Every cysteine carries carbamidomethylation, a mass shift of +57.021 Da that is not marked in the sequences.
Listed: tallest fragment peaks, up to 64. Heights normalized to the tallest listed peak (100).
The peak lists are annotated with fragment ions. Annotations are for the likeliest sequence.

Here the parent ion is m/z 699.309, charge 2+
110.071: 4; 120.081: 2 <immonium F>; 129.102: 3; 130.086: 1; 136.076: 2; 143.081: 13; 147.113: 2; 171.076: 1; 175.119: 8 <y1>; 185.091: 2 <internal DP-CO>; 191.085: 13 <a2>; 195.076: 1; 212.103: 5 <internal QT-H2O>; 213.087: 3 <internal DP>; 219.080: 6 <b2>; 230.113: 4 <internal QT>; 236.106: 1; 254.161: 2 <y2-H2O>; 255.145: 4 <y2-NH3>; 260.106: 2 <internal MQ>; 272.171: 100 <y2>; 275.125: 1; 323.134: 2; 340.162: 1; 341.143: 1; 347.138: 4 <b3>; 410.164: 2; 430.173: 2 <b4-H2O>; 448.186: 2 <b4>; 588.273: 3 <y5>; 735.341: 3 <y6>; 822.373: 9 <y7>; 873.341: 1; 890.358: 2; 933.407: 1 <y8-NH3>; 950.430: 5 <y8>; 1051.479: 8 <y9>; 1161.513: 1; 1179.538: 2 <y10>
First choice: SMQTQSFNSDPR
Posterior probability: 99%
Alternative assignments: none found
Chemical formula: C56H88N18O22S
Calculated monoisotopic mass: 1396.6041 Da
Bonds covered: 8 of 11
Measured neutral mass: 1396.603 Da

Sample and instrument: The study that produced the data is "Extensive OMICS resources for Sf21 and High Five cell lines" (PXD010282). Species in the dataset: Spodoptera frugiperda and Trichoplusia ni. Experimental condition: strain: Sf21; material: cells; extract: tryptic peptides, high pH reversed-phase prefractionated; method: MaxQuant Andromeda peak list, HCD FTMS. Proteolytic enzyme: trypsin. Note that fragments of known charge are reported as if singly charged.